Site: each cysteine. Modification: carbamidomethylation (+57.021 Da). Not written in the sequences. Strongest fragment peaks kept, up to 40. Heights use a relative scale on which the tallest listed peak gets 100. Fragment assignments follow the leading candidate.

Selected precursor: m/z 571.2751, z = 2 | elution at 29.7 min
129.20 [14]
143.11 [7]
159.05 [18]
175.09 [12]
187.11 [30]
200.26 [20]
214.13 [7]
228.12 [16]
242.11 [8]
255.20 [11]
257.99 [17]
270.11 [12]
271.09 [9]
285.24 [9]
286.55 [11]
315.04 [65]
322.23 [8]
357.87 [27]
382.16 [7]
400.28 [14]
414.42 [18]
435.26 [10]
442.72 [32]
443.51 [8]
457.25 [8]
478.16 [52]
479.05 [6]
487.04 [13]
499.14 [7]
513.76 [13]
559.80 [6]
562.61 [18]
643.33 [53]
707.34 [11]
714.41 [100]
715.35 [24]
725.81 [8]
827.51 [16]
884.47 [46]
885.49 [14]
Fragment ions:
- y1, 175.09
- y3, 435.26
- y5, 643.33
- y5++, 322.23
- y6, 714.41
- y6++, 357.87
- y7, 827.51
- y7++, 414.42
- y8, 884.47
- y8++, 442.72
- y9++, 478.16
- y10++, 513.76
- b2, 187.11
- b3, 257.99
- b4, 315.04
- b6, 499.14
- b8, 707.34
- a2, 159.05
- a5, 400.28
- prec-H2O++, 562.61
- y6 isotope, 715.35
- y8 isotope, 885.49
Rank 1: DAAGIAAHMER (0.99)
Theoretical neutral mass: 1140.5346 Da; Precursor error: +0.9 ppm; Cleavages seen: 8 of 10; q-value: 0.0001; Stretches of unproven order: A7-H8, M9-E10

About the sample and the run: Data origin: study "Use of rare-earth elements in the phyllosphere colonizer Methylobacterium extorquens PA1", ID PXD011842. The sample was sourced from Methylorubrum extorquens PA1. Sample conditions: strain: PA1; material: bacterial cells. Digest: trypsin. The fragmentation method was HCD, and the measurements were made on Orbitrap Fusion. Expect fragment mass errors of up to 0.5 m/z.